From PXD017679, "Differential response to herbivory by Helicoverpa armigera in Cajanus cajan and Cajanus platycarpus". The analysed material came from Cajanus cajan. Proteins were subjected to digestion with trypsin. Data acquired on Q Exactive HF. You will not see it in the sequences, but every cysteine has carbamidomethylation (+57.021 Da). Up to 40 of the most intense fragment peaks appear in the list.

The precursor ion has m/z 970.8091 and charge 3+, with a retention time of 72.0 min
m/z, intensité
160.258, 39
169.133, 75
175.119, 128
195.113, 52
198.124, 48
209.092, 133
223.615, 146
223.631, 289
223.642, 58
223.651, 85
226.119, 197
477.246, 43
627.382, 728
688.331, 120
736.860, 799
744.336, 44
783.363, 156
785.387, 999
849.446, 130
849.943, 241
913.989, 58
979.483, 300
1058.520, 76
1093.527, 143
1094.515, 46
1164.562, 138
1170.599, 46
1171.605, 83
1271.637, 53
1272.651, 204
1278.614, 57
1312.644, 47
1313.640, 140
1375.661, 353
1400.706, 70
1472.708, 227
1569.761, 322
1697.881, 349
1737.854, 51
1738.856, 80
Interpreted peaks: 175.12 (y1+), 783.36 (y6+), 979.48 (y8+), 1093.53 (y9+), 1164.56 (y10+), 1278.61 (y11+), 1375.66 (y12+), 688.33 (y12++), 1472.71 (y13+), 736.86 (y13++), 1569.76 (y14+), 785.39 (y14++), 1737.85 (y16+), 744.34 (b7-H2O+), 195.11 (int(PP)), 226.12 (int(AGP)), 477.25 (int(PPPNA)), 1738.86 (y16+ isotope)
Assignment: TTSCQLASAGPVPAPPPNANPVSEYTQR
P(correct): 90%
PTMs: only the fixed ones
Calculated mass: 2909.3978 Da
Error: +2.6 ppm
Source protein: RNA-binding protein C660.15 family (KK1_005828, A0A151U1K8)
Protein positions: 230-257
Protein's organism: Cajanus cajan
Residues whose order the peaks leave open: T1-V12, P13-A14, P21-V22, S23-Q27